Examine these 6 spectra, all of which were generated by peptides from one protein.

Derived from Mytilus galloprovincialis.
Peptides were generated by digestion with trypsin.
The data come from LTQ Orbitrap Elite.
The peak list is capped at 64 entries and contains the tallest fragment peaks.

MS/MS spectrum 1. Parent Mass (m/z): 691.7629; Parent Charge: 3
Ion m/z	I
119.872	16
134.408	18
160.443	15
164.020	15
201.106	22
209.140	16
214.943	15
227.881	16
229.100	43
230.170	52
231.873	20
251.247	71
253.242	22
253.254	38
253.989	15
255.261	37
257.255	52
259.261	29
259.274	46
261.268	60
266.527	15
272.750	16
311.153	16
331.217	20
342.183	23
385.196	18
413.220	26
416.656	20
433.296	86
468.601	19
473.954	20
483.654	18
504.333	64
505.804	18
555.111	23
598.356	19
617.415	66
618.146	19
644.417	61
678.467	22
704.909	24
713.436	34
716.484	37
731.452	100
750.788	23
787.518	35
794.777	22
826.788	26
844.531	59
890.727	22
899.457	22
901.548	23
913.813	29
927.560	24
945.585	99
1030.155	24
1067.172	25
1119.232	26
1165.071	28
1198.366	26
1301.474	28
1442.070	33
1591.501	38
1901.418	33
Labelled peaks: y2+ +GK(tmt) at 433.296 | y3+ +A at 504.333 | y4+ +I at 617.415 | y5+ +V at 716.484 | y6+ +A at 787.518 | b1+ +(tmt)-T at 331.217 | b4+ +ISL at 644.417 | b5+ +S at 731.452 | b6+ +L at 844.531 | b7+ +T at 945.585 | b5-H2O+ at 713.436 | b7-H2O+ at 927.560 | internal PML at 342.183 | internal PMLA at 413.220 | tag ion at 230.170
Best hit: (tmt)-TISLSLTPMLAVIAGK(tmt) 0.99

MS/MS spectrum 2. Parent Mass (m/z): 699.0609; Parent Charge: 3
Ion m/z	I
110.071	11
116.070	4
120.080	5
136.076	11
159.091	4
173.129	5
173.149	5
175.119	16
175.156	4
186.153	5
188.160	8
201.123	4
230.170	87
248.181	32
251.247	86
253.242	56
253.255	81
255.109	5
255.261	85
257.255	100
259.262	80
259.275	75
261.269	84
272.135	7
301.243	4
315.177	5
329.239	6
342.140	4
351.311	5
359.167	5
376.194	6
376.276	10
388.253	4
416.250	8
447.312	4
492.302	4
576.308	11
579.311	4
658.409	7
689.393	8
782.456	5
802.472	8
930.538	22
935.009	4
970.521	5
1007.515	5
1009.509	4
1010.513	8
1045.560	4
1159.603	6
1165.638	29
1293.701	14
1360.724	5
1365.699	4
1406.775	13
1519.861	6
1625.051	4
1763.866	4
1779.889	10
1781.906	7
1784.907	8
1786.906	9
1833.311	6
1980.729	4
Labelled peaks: y1+ +R at 175.119 | y3+ +SN at 376.194 | y5+ +SI at 576.308 | y6+ +I at 689.393 | y7+ +L at 802.472 | y8+ +Q at 930.538 | y9+ +D at 1045.560 | y10+ +N at 1159.603 | b1+ +(tmt)-W at 416.250 | b2+ +Y at 579.311 | b5+ +K(tmt)ND at 1165.638 | b6+ +Q at 1293.701 | b7+ +L at 1406.775 | b8+ +I at 1519.861 | y2-NH3+ at 272.135 | y3-NH3+ at 359.167 | a1+ at 388.253 | imm Y at 136.076 | imm W at 159.091 | tag ion at 230.170
Best hit: (tmt)-WYK(tmt)NDQLISISNR 0.99

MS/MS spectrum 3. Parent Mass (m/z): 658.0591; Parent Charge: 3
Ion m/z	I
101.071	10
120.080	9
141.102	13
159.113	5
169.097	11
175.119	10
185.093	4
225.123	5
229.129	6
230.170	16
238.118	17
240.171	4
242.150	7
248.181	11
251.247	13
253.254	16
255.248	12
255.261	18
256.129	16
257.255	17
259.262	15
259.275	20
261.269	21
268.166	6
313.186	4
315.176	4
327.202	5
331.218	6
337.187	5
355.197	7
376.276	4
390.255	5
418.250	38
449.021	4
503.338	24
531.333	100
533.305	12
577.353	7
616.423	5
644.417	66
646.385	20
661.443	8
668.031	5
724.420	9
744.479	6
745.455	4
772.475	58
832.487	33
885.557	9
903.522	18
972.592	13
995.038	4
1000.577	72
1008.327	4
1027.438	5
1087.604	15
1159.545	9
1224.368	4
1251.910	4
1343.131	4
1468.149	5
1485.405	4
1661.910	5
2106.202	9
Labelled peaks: y1+ +R at 175.119 | y5+ at 533.305 | y6+ +L at 646.385 | y7+ +V at 745.455 | y8+ +S at 832.487 | y9+ +A at 903.522 | y10+ +P at 1000.577 | y11+ +S at 1087.604 | b1+ +(tmt)-T at 331.218 | b2+ +S at 418.250 | b3+ +I at 531.333 | b4+ +I at 644.417 | b5+ +Q at 772.475 | b6+ +L at 885.557 | b7+ +S at 972.592 | y2-NH3+ at 229.129 | a2+ at 390.255 | a3+ at 503.338 | a4+ at 616.423 | a5+ at 744.479 | internal PA-CO at 141.102 | internal PA at 169.097 | internal SP at 185.093 | internal SPA-H2O at 238.118 | internal IQ at 242.150 | internal SPA at 256.129 | internal PASV at 355.197 | imm Q at 101.071 | tag ion at 230.170
Best hit: (tmt)-TSIIQLSPASVLSVTAR 0.99

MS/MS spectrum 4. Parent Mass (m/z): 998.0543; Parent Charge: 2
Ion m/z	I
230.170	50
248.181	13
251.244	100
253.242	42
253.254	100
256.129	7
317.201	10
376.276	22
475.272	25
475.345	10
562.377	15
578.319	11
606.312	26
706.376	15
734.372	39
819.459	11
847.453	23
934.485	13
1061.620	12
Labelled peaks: y1+ +K(tmt) at 376.276 | y2+ +V at 475.345 | y3+ +S at 562.377 | y8+ at 1061.620 | b1+ +(tmt)-S at 317.201 | b3+ +GT at 475.272 | b4+ +M at 606.312 | b5+ +Q at 734.372 | b6+ +L at 847.453 | b7+ +S at 934.485 | a4+ at 578.319 | a5+ at 706.376 | a6+ at 819.459 | internal SPA at 256.129 | tag ion at 230.170
Best hit: (tmt)-SGTMQLSPASMLSVK(tmt) 0.99

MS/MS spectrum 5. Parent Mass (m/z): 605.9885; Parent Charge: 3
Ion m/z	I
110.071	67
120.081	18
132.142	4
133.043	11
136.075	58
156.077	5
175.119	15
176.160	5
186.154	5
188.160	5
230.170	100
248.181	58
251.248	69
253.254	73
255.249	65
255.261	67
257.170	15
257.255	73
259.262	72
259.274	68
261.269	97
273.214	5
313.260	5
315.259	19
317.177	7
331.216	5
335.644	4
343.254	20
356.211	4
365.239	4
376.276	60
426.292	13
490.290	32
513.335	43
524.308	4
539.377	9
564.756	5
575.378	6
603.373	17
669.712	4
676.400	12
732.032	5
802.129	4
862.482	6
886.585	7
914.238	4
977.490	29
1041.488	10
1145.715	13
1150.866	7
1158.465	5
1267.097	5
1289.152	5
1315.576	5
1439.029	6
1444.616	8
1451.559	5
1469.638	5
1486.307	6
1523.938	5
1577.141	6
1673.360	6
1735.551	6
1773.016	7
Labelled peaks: y1+ +K(tmt) at 376.276 | y2+ +H at 513.335 | y2++ at 257.170 | y3+ +Y at 676.400 | b1+ +(tmt)-L at 343.254 | b2+ +M(ox) at 490.290 | b3+ +L at 603.373 | b6+ +YC(cam)D at 1041.488 | b2-CH4SO+ at 426.292 | b3-CH4SO+ at 539.377 | b6-CH4SO+ at 977.490 | a1+ at 315.259 | a3+ at 575.378 | imm H at 110.071 | imm C(cam) at 133.043 | imm Y at 136.075 | tag ion at 230.170
Best hit: (tmt)-LM(ox)LYC(cam)DVYHK(tmt) 0.99

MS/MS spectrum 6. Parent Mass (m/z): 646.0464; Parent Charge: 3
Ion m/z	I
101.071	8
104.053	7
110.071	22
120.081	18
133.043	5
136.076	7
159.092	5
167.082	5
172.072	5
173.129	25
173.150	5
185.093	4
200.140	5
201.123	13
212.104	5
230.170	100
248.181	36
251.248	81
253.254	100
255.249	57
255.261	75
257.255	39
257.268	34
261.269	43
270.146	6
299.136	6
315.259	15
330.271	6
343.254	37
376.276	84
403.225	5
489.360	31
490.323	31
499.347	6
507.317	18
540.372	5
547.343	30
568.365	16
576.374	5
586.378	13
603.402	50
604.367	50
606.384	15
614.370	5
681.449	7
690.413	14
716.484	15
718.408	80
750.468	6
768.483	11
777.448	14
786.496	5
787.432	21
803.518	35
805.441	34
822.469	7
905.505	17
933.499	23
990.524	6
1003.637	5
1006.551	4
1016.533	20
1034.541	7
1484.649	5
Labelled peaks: y1+ +K(tmt) at 376.276 | y2+ +I at 489.360 | y3+ +N at 603.402 | y4+ +L at 716.484 | y5+ +S at 803.518 | y7+ +TV at 1003.637 | b1+ +(tmt)-L at 343.254 | b2+ +F at 490.323 | b3+ +G at 547.343 | b4+ +G at 604.367 | b5+ +N at 718.408 | b6+ +S at 805.441 | b7+ +Q at 933.499 | b8+ +T at 1034.541 | y3-NH3+ at 586.378 | y5-NH3+ at 786.496 | b6-H2O+ at 787.432 | b8-H2O+ at 1016.533 | a1+ at 315.259 | a4+ at 576.374 | a5+ at 690.413 | a6+ at 777.448 | a7+ at 905.505 | a8+ at 1006.551 | internal GN at 172.072 | internal TV-CO at 173.129 | internal TV at 201.123 | imm Q at 101.071 | imm F at 120.081 | tag ion at 230.170
Best hit: (tmt)-LFGGNSQTVSLNIK(tmt) 0.99
Probable co-eluting peptide: (tmt)-LGPALSMGNC(cam)VVMK(tmt)/3 at m/z 645.69, with y2+ at 507.317 | b4+ at 568.365 | y3+ at 606.384 | b5+ at 681.449 | b6+ at 768.483

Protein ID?
Obscurin-RhoGEF (MGAL_10B050380, A0A8B6D3Z8).